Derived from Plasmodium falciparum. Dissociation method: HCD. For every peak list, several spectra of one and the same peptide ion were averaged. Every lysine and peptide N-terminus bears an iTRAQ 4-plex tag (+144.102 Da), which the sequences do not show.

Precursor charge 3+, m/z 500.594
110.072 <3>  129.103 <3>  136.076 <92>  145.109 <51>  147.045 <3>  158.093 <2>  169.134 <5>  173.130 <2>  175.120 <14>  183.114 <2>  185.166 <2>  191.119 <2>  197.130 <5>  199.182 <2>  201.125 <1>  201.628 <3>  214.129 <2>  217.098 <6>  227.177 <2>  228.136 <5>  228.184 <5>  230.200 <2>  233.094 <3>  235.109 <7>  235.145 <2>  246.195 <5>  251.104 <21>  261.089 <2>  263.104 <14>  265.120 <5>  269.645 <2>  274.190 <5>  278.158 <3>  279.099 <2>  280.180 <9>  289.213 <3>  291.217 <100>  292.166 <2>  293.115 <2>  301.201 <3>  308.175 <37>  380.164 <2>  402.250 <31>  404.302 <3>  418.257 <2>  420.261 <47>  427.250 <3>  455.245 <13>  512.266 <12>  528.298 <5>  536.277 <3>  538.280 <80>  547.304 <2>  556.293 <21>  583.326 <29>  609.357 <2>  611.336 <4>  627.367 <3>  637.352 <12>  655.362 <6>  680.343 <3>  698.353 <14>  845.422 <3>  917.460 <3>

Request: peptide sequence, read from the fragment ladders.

At charge 3+, a precursor m/z of 500.594 gives a neutral mass of 1498.760 Da.

y series read C-terminus first; origin at water plus a proton (19.018):
y1 291.217: +272.199 = K(+144.10)
y2 420.261: +129.044 = E
y3 583.326: +163.065 = Y
y4 698.353: +115.027 = D
y5 845.422: +147.069 = F
Delta (MH+ - last y): 654.35 = residues not identified by this step

b ladder, starting at 1.007 for a proton, read from the N-terminus:
b1 308.175: +307.168 = Y with the terminal +144.10
b2 455.245: +147.070 = F
b3 556.293: +101.048 = T
b4 655.362: +99.069 = V
b6 917.460: +262.098 = perhaps D + F, or M + M (order unknown)
From the last b ion to the whole peptide (MH+, less water): 564.30 = residues not identified by this step

The peptide assignment is YFTVFDYEK, for which the calculated mass is 1498.759 Da.

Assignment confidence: almost certain, 99%
Peaks accounted for: y1 291.22; y2 420.26; y3 583.33; y3 2+ 292.17; y4 698.35; y5 845.42; b1 308.18; b2 455.25; b3 556.29; b4 655.36; b6 917.46; y1-NH3 274.19; y2-H2O 402.25; y2-H2O 2+ 201.63; y4-H2O 680.34; b3-H2O 538.28; b4-H2O 637.35; a1 280.18; a2 427.25; a3 528.30; a4 627.37; int(TV-CO) 173.13; int(TV-H2O) 183.11; int(TV) 201.13; int(FD-CO) 235.11; int(DY-CO) 251.10; int(FD) 263.10; int(YE-CO) 265.12; int(DY) 279.10; int(YE) 293.12; Imm-Y 136.08; whole tag 145.11